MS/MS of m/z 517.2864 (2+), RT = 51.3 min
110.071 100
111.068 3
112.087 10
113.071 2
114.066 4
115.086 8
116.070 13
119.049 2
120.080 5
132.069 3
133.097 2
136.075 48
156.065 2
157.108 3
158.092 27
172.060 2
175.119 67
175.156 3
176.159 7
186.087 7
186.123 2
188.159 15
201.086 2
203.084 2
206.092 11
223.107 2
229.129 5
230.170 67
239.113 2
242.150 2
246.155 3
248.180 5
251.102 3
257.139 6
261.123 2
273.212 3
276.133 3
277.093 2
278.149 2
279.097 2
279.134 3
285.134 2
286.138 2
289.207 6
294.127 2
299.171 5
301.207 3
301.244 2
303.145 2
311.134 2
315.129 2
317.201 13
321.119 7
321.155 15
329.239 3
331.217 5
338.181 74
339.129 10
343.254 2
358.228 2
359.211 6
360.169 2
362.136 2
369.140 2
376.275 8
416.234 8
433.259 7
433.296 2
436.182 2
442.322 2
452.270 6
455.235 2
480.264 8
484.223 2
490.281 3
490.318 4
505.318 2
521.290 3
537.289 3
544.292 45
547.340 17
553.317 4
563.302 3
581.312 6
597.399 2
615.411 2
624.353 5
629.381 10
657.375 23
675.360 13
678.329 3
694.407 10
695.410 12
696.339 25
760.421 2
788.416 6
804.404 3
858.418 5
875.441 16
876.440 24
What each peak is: y1+ +R = 175.119 | y2+ +A = 246.155 | y4+ +LM = 490.281 | y6+ +GQ = 675.360 | y6++ = 338.181 | b1+ +[TMT6plex]-E = 359.211 | b2+ +G = 416.234 | b3+ +Q = 544.292 | b4+ +L = 657.375 | b5+ +M = 788.416 | y1-H2O+ = 157.108 | y1-NH3+ = 158.092 | y2-NH3+ = 229.129 | y3-NH3+ = 360.169 | a1+ = 331.217 | a4+ = 629.381 | a5+ = 760.421 | internal-GQL = 299.171 | imm. R-NH3 = 112.087 | tag ion = 230.170
Hits:
- [TMT6plex]-EGQLMAR - 0.95
Elemental formula: C40[13C]4H77N12[15N]O13S; Monoisotopic mass: 1032.5589 Da; Mass error: -0.6 ppm; Explained intensity: 41%; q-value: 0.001; Source protein: Protein O-glucosyltransferase 3 (POGLUT3, Q7Z4H8); Organism: Homo sapiens; Precursor neutral mass: 1032.558 Da; Order taken from the database: none

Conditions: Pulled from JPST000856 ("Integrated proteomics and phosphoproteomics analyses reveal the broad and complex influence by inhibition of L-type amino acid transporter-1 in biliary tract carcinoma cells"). Biological source: Homo sapiens. Conditions of this sample: strain: KKU-100; material: biliary tract cancer cells; extract: whole proteome. Digested with trypsin. The mass spectrometer used for acquisition was Q Exactive.